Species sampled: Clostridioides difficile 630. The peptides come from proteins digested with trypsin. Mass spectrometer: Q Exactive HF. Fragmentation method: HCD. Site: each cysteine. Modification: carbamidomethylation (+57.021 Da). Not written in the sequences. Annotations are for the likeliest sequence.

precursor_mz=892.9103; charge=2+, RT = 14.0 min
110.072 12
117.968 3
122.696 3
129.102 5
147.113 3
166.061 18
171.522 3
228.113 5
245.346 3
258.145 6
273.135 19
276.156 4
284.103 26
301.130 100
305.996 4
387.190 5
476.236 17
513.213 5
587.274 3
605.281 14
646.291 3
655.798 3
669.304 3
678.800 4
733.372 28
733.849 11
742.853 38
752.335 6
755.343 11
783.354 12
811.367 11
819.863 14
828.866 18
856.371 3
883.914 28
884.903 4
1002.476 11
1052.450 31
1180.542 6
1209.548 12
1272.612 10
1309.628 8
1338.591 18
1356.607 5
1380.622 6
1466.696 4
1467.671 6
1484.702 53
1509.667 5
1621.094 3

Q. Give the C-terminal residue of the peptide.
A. Lysine (K).

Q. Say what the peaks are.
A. {"147.113": "y1 +K", "276.156": "y2 +E", "476.236": "y4 +AE", "605.281": "y5 +E", "733.372": "y6 +K", "1002.476": "y9 +PGD", "1272.612": "y11 +RN", "1484.702": "y13 +PD", "742.853": "y13(2+)", "811.367": "y14(2+) +H", "301.130": "b2 +YH", "513.213": "b4 +PD", "669.304": "b5 +R", "783.354": "b6 +N", "1052.450": "b9 +PGD", "1180.542": "b10 +K", "1380.622": "b12 +EA", "1509.667": "b13 +E", "755.343": "b13(2+)", "819.863": "b14(2+) +E", "129.102": "y1-18", "258.145": "y2-18", "387.190": "y3-18", "587.274": "y5-18", "1466.696": "y13-18", "1467.671": "y13-17", "733.849": "y13-18(2+)", "646.291": "b11-18(2+)", "273.135": "a2", "883.914": "precursor-18(2+)", "110.072": "imm H"}

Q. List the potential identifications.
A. YHPDRNPGDKEAEEK [very strong]

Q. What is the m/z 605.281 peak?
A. That peak, m/z 605.281, is y5: the last 5 residues (EAEEK), charge 1+.

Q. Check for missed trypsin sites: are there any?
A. No cut occurred after R5 and K10, so the count is 2.

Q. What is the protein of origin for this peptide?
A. Chaperone protein DnaJ (dnaJ, Q182E7), residues 33 to 47.